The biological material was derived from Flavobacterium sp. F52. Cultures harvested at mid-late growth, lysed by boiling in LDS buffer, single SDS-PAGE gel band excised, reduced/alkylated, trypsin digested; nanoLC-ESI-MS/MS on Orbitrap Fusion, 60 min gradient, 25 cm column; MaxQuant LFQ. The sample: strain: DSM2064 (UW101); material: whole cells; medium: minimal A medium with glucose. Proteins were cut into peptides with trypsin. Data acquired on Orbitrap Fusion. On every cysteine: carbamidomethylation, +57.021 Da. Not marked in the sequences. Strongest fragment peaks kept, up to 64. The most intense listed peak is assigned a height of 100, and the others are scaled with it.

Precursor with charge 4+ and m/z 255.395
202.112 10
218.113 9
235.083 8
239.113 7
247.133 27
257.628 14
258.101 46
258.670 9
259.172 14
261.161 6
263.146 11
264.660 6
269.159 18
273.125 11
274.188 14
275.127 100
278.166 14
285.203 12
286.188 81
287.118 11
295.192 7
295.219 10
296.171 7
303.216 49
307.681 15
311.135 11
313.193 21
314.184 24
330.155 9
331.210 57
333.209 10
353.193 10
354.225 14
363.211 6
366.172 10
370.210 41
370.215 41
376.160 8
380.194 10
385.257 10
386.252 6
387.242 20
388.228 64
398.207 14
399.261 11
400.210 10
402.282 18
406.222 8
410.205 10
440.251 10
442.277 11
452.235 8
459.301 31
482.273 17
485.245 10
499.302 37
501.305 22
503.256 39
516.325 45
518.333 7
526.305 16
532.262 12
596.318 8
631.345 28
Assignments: 303.216 (y2+) | 402.282 (y3+) | 459.301 (y4+) | 516.325 (y5+) | 258.670 (y5++) | 631.345 (y6+) | 275.127 (b2+) | 285.203 (y2-H2O+) | 286.188 (y2-NH3+) | 385.257 (y3-NH3+) | 442.277 (y4-NH3+) | 499.302 (y5-NH3+) | 247.133 (a2+)
Likeliest peptide: HHLDGGVRK (90%)
PTMs: none | Share of listed intensity explained: 36% | Backbone bonds with an ion: 6 of 8 | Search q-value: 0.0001 | Precursor neutral mass: 1017.551 Da